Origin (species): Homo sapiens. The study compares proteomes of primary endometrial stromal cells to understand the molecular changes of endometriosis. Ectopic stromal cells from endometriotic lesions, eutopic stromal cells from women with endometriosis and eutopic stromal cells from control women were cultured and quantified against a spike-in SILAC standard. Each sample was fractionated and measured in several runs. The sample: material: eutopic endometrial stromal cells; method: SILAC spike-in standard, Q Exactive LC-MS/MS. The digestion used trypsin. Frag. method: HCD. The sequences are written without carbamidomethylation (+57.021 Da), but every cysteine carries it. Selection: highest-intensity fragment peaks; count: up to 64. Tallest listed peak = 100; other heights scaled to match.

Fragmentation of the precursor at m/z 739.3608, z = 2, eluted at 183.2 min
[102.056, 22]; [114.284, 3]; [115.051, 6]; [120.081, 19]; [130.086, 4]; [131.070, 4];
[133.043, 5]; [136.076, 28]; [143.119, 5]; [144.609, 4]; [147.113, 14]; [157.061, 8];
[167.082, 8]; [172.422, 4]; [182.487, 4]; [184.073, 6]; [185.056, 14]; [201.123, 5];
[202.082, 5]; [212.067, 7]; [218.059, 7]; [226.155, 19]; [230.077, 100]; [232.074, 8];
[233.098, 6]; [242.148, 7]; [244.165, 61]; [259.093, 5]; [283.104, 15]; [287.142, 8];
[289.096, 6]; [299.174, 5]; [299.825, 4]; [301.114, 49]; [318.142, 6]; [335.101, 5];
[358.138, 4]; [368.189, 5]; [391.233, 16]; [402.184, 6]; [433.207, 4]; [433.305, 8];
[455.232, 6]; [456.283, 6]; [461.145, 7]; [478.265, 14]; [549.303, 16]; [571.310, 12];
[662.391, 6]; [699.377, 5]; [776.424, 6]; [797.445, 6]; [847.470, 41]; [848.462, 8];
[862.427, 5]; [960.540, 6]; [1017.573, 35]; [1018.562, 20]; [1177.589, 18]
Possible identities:
#1 NN[Deamidated]ACGIANLASFPK [moderate, 70%]
#2 N[Deamidated]NACGIANLASFPK [very weak, 30%]
Protein match: Cathepsin K (CTSK, P43235)
Position in protein: 315-328
Taxon: Homo sapiens
Matched peaks for the leading candidate: 120.081 immonium F; 130.086 y1-NH3; 133.043 immonium C(cam); 147.113 y1; 202.082 a2; 212.067 b2-H2O; 218.059 int. CG; 226.155 y2-H2O; 230.077 b2; 232.074 int. AC; 242.148 int. GIA; 244.165 y2; 283.104 b3-H2O; 289.096 int. ACG; 301.114 b3; 391.233 y3; 461.145 b4; 478.265 y4; 549.303 y5; 662.391 y6; 776.424 y7; 847.470 y8; 960.540 y9; 1017.573 y10; 1177.589 y11